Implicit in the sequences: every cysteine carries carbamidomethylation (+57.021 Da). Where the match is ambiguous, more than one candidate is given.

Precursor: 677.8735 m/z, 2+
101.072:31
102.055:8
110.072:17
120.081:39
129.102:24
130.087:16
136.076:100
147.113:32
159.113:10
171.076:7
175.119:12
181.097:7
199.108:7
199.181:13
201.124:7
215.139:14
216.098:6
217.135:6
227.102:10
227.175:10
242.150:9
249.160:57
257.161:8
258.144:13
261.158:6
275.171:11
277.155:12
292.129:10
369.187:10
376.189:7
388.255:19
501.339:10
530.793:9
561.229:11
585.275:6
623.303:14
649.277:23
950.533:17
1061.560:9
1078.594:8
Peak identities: 147.113 = y1 +K, 275.171 = y2 +Q, 388.255 = y3 +L, 501.339 = y4 +L, 950.533 = y8, 1078.594 = y9 +Q, 277.155 = b2 +LY, 129.102 = y1-H2O, 130.087 = y1-NH3, 257.161 = y2-H2O, 258.144 = y2-NH3, 1061.560 = y9-NH3, 530.793 = y9-H2O++, 249.160 = a2, 199.181 = internal LL-CO, 216.098 = internal QS, 227.175 = internal LL, 242.150 = internal LQ, 261.158 = internal FL, 292.129 = internal YQ, 101.072 = Q immonium, 120.081 = F immonium, 136.076 = Y immonium
Candidates:
1. LYQSTNFLLQK: 0.99
Molecular formula: C63H99N15O18 | Calculated mass: 1353.7293 Da | Bond coverage: 6 of 10 | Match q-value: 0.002 | Protein match: Golgi SNAP receptor complex member 2 homolog memb-1 (memb-1, P41941) | Neutral mass: 1353.732 Da | Residues the ladder does not order: L1-Y2, S4-F7

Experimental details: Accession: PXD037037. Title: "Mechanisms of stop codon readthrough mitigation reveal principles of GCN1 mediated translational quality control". Species in the dataset: Caenorhabditis elegans and Homo sapiens. The proteins underwent trypsin digestion. The fragmentation method was HCD, and the measurements were made on Q Exactive HF.